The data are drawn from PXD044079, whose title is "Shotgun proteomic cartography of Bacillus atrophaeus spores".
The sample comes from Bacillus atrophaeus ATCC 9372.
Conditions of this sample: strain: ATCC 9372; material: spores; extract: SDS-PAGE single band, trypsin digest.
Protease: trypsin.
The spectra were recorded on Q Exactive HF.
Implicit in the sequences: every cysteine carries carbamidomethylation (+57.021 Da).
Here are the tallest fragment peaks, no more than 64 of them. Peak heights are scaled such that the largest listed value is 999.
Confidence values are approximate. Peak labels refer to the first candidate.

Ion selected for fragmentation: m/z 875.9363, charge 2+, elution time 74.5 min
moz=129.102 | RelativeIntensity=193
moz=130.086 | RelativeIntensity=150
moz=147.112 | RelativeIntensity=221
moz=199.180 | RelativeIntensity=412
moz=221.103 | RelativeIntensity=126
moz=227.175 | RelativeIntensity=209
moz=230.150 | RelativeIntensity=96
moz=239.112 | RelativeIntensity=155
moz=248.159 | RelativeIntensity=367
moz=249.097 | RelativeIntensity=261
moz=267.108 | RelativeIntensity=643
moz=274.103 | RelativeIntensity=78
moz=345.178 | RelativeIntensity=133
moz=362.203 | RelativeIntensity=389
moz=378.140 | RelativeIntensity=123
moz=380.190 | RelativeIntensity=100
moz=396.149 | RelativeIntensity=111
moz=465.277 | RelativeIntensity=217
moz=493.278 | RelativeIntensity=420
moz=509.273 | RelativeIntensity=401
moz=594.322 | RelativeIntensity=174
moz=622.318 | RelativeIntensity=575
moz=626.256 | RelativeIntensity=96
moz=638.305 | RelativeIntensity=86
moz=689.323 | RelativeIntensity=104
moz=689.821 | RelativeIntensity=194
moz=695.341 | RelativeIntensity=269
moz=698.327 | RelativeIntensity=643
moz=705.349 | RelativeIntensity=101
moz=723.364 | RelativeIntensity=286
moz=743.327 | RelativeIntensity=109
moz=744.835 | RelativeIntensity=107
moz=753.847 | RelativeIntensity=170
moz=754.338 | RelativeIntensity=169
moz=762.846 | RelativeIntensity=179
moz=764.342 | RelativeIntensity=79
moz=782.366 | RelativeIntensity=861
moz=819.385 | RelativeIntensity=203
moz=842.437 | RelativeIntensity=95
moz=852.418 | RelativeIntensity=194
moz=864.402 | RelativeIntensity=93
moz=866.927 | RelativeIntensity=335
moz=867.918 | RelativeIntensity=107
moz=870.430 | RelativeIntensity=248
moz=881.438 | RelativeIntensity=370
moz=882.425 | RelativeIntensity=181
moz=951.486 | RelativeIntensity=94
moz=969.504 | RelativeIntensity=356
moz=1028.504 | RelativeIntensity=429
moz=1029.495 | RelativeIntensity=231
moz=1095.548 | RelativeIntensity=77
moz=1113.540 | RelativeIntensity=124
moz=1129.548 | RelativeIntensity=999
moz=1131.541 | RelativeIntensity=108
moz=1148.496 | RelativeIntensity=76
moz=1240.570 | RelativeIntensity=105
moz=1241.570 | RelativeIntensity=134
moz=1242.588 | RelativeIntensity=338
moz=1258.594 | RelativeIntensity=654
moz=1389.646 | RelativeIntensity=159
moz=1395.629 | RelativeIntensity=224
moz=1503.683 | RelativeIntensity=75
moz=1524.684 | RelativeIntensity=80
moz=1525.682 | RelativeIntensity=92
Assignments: 147.112 -> y1, 248.159 -> y2, 362.203 -> y3, 509.273 -> y4, 638.305 -> y5, 695.341 -> y6, 782.366 -> y7, 881.438 -> y8, 1028.504 -> y9, 1129.548 -> y10, 1258.594 -> y11, 1395.629 -> y12, 698.327 -> y12 2+, 1524.684 -> y13, 762.846 -> y13 2+, 819.385 -> y14 2+, 227.175 -> b2, 493.278 -> b4, 622.318 -> b5, 723.364 -> b6, 870.430 -> b7, 969.504 -> b8, 1113.540 -> b10, 1242.588 -> b11, 1389.646 -> b12, 1503.683 -> b13, 129.102 -> y1-H2O, 130.086 -> y1-NH3, 230.150 -> y2-H2O, 345.178 -> y3-NH3, 764.342 -> y7-H2O, 864.402 -> y8-NH3, 1240.570 -> y11-H2O, 1241.570 -> y11-NH3, 689.323 -> y12-H2O 2+, 689.821 -> y12-NH3 2+, 753.847 -> y13-H2O 2+, 754.338 -> y13-NH3 2+, 705.349 -> b6-H2O, 852.418 -> b7-H2O, 951.486 -> b8-H2O, 1095.548 -> b10-H2O, 199.180 -> a2, 465.277 -> a4, 594.322 -> a5, 842.437 -> a7, 866.927 -> prec-H2O 2+, 239.112 -> internal EH-CO, 249.097 -> internal EH-H2O, 267.108 -> internal EH, 274.103 -> internal SGE, 378.140 -> internal EHE-H2O, 380.190 -> internal LEH, 396.149 -> internal EHE, 1525.682 -> y13 isotope
Leading candidate: LLEHETFVSGEFNTK (confident)
Modified residues: none
Formula: C79H119N19O26
Theoretical neutral mass: 1749.8574 Da
Share of listed intensity explained: 92%
Bond coverage: 14 of 14
Source protein: Biotin carboxylase (BATR1942_10485, A0ABN3ZAQ7)
Protein positions: 426-440
Order not shown by the fragments: none